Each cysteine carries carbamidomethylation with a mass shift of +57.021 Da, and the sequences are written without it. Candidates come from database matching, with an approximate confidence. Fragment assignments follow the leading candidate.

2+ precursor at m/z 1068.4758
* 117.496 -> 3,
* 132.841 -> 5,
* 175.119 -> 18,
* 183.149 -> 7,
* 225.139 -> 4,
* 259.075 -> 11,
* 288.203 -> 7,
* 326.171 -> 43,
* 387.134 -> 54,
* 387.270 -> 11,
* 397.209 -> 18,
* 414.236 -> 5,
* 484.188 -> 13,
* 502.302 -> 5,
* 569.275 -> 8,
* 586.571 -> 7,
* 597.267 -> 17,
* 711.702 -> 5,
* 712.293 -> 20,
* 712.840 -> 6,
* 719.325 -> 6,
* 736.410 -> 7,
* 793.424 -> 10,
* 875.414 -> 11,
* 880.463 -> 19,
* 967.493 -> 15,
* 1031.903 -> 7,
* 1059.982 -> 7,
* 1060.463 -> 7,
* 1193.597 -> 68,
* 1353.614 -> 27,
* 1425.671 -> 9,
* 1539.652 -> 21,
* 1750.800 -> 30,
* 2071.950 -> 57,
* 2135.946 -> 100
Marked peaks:
- y1, 175.119
- b2, 259.075
- y2, 288.203
- internal PLD, 326.171
- b3, 387.134
- y3, 387.270
- internal PLDA, 397.209
- b4, 484.188
- y4, 502.302
- a5, 569.275
- b5, 597.267
- b6, 712.293
- y13^2, 712.840
- y6, 736.410
- y7, 793.424
- y16^2, 875.414
- y8, 880.463
- y9, 967.493
- precursor-NH3^2, 1059.982
- y11, 1193.597
- y12, 1353.614
- precursor, 2135.946
Possible peptides:
* (-17.03)-QM(+15.99)QPLDACPESSGPHDVLR	0.99
Modifications: cyclisation to pyroglutamate on the N-terminus and oxidation on M2; Chemical formula: C88H138N26O32S2; Calculated monoisotopic mass: 2134.9412 Da; Bonds covered: 15 of 18; Protein match: AT18705p (NEST:bs17h08, Q9V3G9); Species: Drosophila melanogaster; Precursor neutral mass: 2134.937 Da

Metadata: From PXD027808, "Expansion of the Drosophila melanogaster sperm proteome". Material from Drosophila melanogaster was analysed. Conditions of this sample: strain: w1118; material: sperm from seminal vesicles; time: 7 days old; medium: cornmeal medium. Digestion enzyme: trypsin. MS instrument: Q Exactive.